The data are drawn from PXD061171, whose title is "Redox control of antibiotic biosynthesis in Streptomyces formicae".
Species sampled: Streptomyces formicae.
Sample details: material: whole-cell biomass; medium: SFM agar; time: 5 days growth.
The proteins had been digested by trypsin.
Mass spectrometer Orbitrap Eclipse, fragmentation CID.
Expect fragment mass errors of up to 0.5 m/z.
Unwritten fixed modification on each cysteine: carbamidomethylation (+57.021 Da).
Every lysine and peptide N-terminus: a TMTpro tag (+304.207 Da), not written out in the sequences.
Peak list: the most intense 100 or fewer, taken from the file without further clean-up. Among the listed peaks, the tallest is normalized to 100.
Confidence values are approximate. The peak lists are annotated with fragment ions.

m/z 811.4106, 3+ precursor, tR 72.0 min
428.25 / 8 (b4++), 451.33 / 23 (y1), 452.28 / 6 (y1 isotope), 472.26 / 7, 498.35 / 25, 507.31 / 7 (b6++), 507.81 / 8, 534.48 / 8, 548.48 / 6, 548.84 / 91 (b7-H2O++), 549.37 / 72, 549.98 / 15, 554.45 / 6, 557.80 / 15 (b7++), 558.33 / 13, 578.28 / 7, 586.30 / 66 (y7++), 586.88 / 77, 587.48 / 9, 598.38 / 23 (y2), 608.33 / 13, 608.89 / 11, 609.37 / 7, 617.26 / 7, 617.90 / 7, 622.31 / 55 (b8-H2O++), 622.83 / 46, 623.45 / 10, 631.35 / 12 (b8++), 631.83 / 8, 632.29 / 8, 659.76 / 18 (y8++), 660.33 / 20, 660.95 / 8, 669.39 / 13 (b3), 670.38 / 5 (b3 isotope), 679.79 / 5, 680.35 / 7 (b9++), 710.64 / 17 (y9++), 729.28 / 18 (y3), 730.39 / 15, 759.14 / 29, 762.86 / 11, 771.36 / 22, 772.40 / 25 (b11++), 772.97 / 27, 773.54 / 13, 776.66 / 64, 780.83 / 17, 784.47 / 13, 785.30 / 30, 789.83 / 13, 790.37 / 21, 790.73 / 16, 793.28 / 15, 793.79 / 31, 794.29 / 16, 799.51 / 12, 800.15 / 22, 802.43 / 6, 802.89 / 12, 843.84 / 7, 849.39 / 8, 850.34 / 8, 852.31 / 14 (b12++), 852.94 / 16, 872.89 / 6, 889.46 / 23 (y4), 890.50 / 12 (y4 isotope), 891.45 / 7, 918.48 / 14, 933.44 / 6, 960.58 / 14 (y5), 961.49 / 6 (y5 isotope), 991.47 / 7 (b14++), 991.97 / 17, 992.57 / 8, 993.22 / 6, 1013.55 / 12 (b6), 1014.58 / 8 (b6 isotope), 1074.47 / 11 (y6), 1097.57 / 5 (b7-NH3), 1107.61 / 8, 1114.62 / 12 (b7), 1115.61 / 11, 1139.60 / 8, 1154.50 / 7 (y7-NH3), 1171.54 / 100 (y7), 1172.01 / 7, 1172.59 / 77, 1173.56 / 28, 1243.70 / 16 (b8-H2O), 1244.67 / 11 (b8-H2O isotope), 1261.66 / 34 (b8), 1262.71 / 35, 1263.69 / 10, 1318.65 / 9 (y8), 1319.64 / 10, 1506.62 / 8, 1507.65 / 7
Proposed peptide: HVQWSATFPNACMM[Oxidation]K - very likely, 95%; or HVQWSATFPNACM[Oxidation]MK - long shot, 5%
Modifications: oxidation on M14
Calculated monoisotopic mass: 2431.2096 Da
Backbone bonds with an ion: 11 of 14
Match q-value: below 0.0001
Source protein: Probable subtilase-type protease inhibitor (sti, A0A291Q0S2)
Position in protein: 121-135
Residues whose order the peaks leave open: H1-Q3, S5-A6